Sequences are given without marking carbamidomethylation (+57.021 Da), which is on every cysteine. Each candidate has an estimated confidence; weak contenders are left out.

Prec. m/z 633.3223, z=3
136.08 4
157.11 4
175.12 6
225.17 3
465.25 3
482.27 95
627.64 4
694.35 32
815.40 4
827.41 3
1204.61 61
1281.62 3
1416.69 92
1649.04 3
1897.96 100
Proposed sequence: RLPDPDGIRTEIECAR
P(correct): 0.60
Lower-ranked matches: something else (0.40)
Measured neutral mass: 1896.945 Da
Fragment annotation:
136.08 4 none
157.11 4 y1-H2O
175.12 6 y1
225.17 3 none
465.25 3 b4-NH3
482.27 95 b4
627.64 4 parent-NH3³⁺
694.35 32 b6
815.40 4 none
827.41 3 none
1204.61 61 y10
1281.62 3 none
1416.69 92 y12
1649.04 3 none
1897.96 100 parent

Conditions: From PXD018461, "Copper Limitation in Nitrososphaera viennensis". The sample analysed here came from Nitrososphaera viennensis EN76. Recorded for this sample: strain: EN76; material: cells; treatment: copper limitation (TETA chelator); time: 13 days; extract: TRIzol protein extract. The protease used was trypsin. The spectra were recorded on Q Exactive Plus. Multiply charged fragments may be listed at their singly charged m/z, since the data were charge-deconvoluted.